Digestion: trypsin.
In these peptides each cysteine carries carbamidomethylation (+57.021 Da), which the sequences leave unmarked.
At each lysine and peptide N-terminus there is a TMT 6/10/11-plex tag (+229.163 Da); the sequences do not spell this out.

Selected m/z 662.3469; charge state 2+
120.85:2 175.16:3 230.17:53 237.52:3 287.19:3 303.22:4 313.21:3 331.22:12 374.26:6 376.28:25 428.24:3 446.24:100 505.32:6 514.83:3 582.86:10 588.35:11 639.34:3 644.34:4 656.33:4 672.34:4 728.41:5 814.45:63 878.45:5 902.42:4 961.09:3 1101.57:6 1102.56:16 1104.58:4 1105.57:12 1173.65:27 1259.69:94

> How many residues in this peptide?
7 residues in total.

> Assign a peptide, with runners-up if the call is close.
1) TDPEM[Oxidation]EK, 99%

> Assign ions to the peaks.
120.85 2 ?
175.16 3 ?
230.17 53 intact tag
237.52 3 ?
287.19 3 ?
303.22 4 a1
313.21 3 ?
331.22 12 b1
374.26 6 ?
376.28 25 y1
428.24 3 b2-H2O
446.24 100 b2
505.32 6 y2
514.83 3 ?
582.86 10 ?
588.35 11 y3-CH4SO
639.34 3 ?
644.34 4 a4
656.33 4 ?
672.34 4 b4
728.41 5 ?
814.45 63 y5-CH4SO
878.45 5 y5
902.42 4 ?
961.09 3 ?
1101.57 6 ?
1102.56 16 ?
1104.58 4 ?
1105.57 12 ?
1173.65 27 ?
1259.69 94 ?

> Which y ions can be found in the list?
y1, y2 and y5.

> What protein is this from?
Periplakin (PPL, O60437), residues 1240 to 1246.

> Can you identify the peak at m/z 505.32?
Peak m/z 505.32 -> y2: the last 2 residues (EK), charge 1+.